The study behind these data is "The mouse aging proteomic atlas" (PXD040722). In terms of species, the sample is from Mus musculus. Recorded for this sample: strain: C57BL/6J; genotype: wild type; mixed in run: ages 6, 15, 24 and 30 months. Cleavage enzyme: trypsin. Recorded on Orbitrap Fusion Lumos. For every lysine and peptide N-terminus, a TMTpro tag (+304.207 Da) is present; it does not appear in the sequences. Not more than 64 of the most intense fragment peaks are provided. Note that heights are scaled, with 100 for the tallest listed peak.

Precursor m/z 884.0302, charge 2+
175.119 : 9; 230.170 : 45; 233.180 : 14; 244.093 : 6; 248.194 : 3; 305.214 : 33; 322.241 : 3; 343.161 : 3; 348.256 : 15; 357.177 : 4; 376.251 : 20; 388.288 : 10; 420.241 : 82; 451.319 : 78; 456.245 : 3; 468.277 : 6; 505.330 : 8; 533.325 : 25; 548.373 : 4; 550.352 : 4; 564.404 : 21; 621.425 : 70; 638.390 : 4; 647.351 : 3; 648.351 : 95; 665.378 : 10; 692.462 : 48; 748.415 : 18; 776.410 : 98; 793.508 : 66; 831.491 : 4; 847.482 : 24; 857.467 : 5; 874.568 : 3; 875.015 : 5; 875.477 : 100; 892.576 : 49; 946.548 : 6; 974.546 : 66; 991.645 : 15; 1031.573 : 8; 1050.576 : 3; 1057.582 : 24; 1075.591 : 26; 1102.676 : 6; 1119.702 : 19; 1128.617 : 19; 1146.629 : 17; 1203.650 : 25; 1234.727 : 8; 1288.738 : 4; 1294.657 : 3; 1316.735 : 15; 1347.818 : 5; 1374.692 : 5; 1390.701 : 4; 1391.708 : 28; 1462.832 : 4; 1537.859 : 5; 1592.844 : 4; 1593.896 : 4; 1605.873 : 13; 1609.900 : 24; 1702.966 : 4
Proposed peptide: DIDQVVTAGLK, confident
Modified residues: only the fixed ones; Monoisotopic mass: 1766.0435 Da; Mass error: +1.3 ppm; Share of listed intensity explained: 81%; Cleavages seen: 10 of 10; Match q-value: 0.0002; From protein: Glutathione hydrolase 1 proenzyme (Ggt1, Q60928); Location: 517-527; Stretches of unproven order: none
Peak assignments:
- internal DQ, 244.093
- whole tag, 305.214
- internal DQV, 343.161
- internal IDQ, 357.177
- b1, 420.241
- y1, 451.319
- internal IDQV, 456.245
- a2, 505.330
- b2, 533.325
- y2, 564.404
- y3, 621.425
- b3, 648.351
- y4, 692.462
- a4, 748.415
- b4, 776.410
- y5, 793.508
- a5, 847.482
- b5-H2O, 857.467
- y6-H2O, 874.568
- prec-H2O^2, 875.015
- b5, 875.477
- y6, 892.576
- a6, 946.548
- b6, 974.546
- y7, 991.645
- b7-H2O, 1057.582
- b7, 1075.591
- y8-NH3, 1102.676
- y8, 1119.702
- b8-H2O, 1128.617
- b8, 1146.629
- b9, 1203.650
- y9, 1234.727
- a10, 1288.738
- b10, 1316.735
- y10, 1347.818